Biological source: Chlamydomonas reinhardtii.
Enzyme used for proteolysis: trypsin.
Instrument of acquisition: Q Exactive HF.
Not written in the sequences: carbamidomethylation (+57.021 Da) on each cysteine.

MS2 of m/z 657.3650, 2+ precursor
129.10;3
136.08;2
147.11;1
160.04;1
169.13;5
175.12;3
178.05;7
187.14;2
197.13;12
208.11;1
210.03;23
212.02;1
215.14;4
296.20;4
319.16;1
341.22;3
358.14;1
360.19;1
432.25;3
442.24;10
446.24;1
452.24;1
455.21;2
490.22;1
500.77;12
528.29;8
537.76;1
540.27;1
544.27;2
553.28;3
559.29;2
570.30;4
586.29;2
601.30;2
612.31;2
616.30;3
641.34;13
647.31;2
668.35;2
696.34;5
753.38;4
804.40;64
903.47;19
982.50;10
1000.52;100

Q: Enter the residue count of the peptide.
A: Number of residues: 12.

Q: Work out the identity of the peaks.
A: 147.11 y1 +K | 442.24 y4 +HGT | 570.30 y5 +Q | 641.34 y6 +A | 804.40 y7 +Y | 903.47 y8 +V | 452.24 y8^2+ | 1000.52 y9 +P | 500.77 y9^2+ | 215.14 b2 +IT | 129.10 y1-18 | 197.13 b2-18 | 296.20 b3-18 | 187.14 a2 | 360.19 int(PVY) | 559.29 int(PVYAQ) | 136.08 immonium Y

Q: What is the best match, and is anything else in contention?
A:
#1 ITVPVYAQHGTK, 0.99

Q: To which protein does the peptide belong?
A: Serine aminopeptidase S33 domain-containing protein (CHLRE_17g718600v5, A0A2K3CQ50), residues 285 to 296.

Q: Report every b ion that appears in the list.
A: b2.